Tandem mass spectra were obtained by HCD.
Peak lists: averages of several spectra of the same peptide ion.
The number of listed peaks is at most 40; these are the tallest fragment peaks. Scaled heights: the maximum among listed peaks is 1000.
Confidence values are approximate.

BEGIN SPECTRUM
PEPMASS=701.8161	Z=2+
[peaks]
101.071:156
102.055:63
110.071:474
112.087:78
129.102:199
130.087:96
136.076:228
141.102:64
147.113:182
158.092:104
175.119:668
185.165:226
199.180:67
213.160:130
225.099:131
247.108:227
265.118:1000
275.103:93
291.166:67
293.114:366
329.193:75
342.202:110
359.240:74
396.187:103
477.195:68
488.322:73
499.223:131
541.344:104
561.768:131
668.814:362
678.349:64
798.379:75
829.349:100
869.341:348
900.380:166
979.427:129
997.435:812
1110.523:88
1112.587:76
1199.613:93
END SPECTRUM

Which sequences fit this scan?
EYLPASYHEGSK and a sodium ion in place of a proton (+21.982 Da), position not fixed by the fragments
ID confidence: 99%

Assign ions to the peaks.
y1 (147.113) | y3 (291.166) | y7 (829.349) | y8 (900.380) | y9 (997.435) | y9(2+) (499.223) | y10 (1110.523) | b2 (293.114) | y1-H2O (129.102) | y1-NH3 (130.087) | y9-H2O (979.427) | b2-H2O (275.103) | a1 (102.055) | a2 (265.118) | Imm-H (110.071) | Imm-Y (136.076)